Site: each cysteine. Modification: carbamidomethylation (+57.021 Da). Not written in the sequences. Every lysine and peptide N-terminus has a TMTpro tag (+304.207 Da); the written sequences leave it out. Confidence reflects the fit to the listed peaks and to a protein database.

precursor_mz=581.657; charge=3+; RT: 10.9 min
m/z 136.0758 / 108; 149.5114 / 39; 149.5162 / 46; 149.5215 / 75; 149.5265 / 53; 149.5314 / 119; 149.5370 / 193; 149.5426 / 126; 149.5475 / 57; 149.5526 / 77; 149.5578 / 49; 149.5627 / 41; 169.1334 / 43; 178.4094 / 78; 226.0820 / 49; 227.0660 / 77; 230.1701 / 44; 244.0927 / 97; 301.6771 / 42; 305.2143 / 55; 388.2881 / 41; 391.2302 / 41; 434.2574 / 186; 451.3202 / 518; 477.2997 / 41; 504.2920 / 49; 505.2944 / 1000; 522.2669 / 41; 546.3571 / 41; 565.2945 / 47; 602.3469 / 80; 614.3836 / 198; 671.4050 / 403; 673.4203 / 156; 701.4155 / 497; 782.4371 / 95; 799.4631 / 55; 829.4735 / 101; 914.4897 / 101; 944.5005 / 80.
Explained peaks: 136.0758 Imm-Y, 244.0927 int(QD), 305.2143 tag ion, 434.2574 b1, 451.3202 y1, 477.2997 a2, 505.2944 b2, 602.3469 b3, 614.3836 y2, 671.4050 y3, 673.4203 a4, 701.4155 b4, 782.4371 y4-NH3, 799.4631 y4, 829.4735 b5, 914.4897 y5, 944.5005 b6
Peptide: EAPVQDQGYK
Confidence: 0.99
Formula: C65[13C]14H125N15[15N]4O24 | Calculated mass: 1741.9496 Da | Explained intensity: 72% | Backbone bonds with an ion: 9 of 9 | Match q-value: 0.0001 | Taxon: Homo sapiens | Observed mass: 1741.949 Da | Order not shown by the fragments: none

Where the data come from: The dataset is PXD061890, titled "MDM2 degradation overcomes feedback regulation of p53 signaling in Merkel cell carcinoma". This one is from Homo sapiens. Protease for the digest: trypsin. Data were collected with HCD fragmentation on Orbitrap Fusion Lumos.